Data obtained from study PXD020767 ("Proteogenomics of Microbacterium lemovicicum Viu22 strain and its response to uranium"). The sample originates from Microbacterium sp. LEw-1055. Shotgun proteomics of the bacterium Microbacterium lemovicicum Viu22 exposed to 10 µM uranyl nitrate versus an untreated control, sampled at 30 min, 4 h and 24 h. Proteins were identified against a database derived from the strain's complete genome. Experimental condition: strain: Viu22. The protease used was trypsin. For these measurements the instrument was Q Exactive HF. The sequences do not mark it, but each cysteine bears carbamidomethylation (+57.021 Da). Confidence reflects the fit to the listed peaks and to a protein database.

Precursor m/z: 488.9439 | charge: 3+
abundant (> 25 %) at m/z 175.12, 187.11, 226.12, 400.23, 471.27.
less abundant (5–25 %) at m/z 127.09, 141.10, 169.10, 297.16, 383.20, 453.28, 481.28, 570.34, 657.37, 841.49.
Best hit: DVPAGALALSVAPQR
Posterior probability: 0.90
Chemical formula: C64H109N19O20 | Calculated monoisotopic mass: 1463.8096 Da | Cleavages seen: 6 of 14 | Protein match: Bifunctional protein GlmU (glmU, A0A4Y3QIE7) | Location: 436-450 | Measured neutral mass: 1463.810 Da
Ion assignments:
a2 187.11
y3 400.23
y4 471.27
internal-PQ 226.12
y1 175.12
y6 657.37
internal-APQ 297.16
internal-PAGALA 481.28
y5 570.34
internal-PA-CO 141.10
y3-NH3 383.20
internal-PA 169.10
y8 841.49